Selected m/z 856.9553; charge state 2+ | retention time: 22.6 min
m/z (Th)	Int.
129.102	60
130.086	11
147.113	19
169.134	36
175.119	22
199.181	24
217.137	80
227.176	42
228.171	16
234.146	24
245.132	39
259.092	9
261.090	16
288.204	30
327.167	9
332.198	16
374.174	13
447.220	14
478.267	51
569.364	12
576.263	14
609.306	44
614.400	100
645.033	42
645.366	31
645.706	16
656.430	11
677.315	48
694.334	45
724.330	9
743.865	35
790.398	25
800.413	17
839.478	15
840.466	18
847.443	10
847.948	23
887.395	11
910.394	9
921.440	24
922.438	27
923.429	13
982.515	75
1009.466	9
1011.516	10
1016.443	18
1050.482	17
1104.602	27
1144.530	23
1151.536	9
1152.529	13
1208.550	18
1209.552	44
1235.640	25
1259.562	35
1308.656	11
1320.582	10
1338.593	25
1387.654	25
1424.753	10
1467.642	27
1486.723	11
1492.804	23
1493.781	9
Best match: ILVKDKEYDMPFSK [near certain]
Modified residues: none
Chemical formula: C79H125N17O23S
Monoisotopic mass: 1711.8855 Da
Error: +6.2 ppm
Cleavages seen: 12 of 13
Fragment ions:
- 129.10: y1-H2O
- 130.09: y1-NH3
- 147.11: y1
- 199.18: a2
- 227.18: b2
- 234.15: y2
- 478.27: y4
- 569.36: b5
- 609.31: y5
- 694.33: y11++
- 724.33: y6
- 743.87: y12++
- 800.41: y13++
- 847.95: parent-H2O++
- 887.40: y7
- 1016.44: y8
- 1104.60: b9
- 1144.53: y9
- 1235.64: b10
- 1259.56: y10
- 1387.65: y11
- 1486.72: y12
Likely co-fragmented peptide: IMEEGTEMITEDGQK (2+), giving b2 245.13, b3 374.17, y4 447.22, y5 576.26, y6 677.32, y7 790.40, y8 921.44, y9 1050.48, y11 1208.55

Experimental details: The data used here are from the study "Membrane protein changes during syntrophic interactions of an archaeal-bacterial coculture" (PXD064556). Species in the dataset: Nitratidesulfovibrio vulgaris str. Hildenborough and Methanococcus maripaludis S2. Sample conditions: treatment: monoculture; material: whole cells; medium: CCMA medium, anaerobic, 37 °C; time: stationary phase. Proteins were digested with trypsin. Spectra were acquired by HCD fragmentation; the instrument was Orbitrap Exploris 480.